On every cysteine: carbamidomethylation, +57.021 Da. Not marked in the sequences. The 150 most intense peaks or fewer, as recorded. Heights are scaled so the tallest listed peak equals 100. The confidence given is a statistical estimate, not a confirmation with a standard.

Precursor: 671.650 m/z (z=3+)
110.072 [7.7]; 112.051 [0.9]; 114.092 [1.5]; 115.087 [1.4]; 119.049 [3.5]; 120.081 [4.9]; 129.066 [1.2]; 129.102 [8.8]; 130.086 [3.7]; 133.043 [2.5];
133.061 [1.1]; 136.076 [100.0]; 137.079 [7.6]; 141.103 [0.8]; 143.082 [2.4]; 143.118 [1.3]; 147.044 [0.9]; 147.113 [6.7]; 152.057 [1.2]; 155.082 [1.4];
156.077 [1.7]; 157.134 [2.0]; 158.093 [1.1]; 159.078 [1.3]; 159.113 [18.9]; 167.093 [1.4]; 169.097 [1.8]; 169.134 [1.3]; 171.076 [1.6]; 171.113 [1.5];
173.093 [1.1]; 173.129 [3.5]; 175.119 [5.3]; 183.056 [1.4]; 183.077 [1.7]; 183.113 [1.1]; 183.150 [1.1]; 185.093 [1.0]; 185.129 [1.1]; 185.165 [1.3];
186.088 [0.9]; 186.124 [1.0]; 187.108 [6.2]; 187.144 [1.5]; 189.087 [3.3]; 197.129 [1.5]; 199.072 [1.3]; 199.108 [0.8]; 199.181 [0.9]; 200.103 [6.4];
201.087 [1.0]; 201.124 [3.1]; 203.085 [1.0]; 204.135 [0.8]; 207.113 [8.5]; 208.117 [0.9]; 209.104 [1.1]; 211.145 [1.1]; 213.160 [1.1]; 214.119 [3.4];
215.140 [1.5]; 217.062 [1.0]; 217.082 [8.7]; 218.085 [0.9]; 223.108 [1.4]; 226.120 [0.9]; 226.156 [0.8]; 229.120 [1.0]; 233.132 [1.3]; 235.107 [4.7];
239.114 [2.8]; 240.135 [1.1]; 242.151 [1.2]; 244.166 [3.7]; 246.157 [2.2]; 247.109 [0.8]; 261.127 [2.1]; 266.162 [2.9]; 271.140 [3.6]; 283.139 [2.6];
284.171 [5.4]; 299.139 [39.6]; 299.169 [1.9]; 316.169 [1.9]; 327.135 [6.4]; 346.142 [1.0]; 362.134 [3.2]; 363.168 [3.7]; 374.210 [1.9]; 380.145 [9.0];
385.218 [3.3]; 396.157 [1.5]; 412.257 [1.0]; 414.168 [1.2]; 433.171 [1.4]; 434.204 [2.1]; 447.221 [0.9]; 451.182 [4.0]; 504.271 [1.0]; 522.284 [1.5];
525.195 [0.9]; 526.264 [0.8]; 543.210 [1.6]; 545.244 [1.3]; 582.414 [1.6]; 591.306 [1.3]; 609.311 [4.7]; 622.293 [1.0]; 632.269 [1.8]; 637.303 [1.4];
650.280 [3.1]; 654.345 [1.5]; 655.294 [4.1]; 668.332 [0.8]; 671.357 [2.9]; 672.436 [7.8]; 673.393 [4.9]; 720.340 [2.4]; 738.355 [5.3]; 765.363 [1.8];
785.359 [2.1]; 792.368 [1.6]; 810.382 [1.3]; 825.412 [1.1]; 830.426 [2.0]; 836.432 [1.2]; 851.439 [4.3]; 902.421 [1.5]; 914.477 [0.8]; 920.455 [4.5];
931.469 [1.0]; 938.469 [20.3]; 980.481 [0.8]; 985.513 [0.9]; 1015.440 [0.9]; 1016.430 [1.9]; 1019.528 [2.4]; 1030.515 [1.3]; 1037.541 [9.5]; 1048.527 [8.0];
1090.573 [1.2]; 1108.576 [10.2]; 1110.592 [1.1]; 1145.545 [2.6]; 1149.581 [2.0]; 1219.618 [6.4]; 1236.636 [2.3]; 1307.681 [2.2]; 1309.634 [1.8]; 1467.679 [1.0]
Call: YYSEYAQAVSIESHTHK
Confidence in the match: 0.99
Monoisotopic mass: 2011.9276 Da; Intensity explained: 70%; Bonds covered: 15 of 16; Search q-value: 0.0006; Source protein: Myeloid differentiation primary response protein MyD88 (LOC118266669, A0A9R0D0B0); Position in protein: 241-257; Taxon: Spodoptera frugiperda; Measured neutral mass: 2011.928 Da
Matched peaks:
110.072 → immonium H
129.102 → y1-H2O
130.086 → y1-NH3
136.076 → immonium Y
137.079 → immonium Y isotope
143.118 → internal AV-CO
147.113 → y1
159.113 → internal VS-CO
169.097 → internal VS-H2O
171.113 → internal AV
173.129 → internal SI-CO
183.113 → internal SI-H2O
187.108 → internal VS
189.087 → internal SE-CO
199.072 → internal SE-H2O
200.103 → internal AQ
201.124 → internal SI
207.113 → internal YA-CO
208.117 → internal YA-CO isotope
217.082 → internal SE
218.085 → internal SE isotope
235.107 → internal YA
239.114 → internal HT
266.162 → y2-H2O
271.140 → internal AQA
284.171 → y2
299.139 → a2
327.135 → b2
362.134 → internal YSE-H2O
363.168 → internal YAQ
380.145 → internal YSE
385.218 → y3
396.157 → b3-H2O
414.168 → b3
434.204 → internal YAQA
451.182 → internal SEYA
504.271 → y4-H2O
522.284 → y4
525.195 → b4-H2O
543.210 → b4
591.306 → y5-H2O
609.311 → y5
654.345 → y12 2+
720.340 → y6-H2O
738.355 → y6
851.439 → y7
920.455 → y8-H2O
938.469 → y8
1019.528 → y9-H2O
1037.541 → y9
1090.573 → y10-H2O
1108.576 → y10
1219.618 → y11-NH3
1236.636 → y11
1307.681 → y12

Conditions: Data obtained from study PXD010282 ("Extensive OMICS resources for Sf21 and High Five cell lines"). Species in the dataset: Spodoptera frugiperda and Trichoplusia ni. Conditions of this sample: strain: Sf21; material: cells; extract: tryptic peptides, high pH reversed-phase prefractionated; method: MaxQuant Andromeda peak list, HCD FTMS. Protease used: trypsin. These are deconvoluted peaks, so an ion of higher charge, the precursor included, can appear at its 1+ m/z.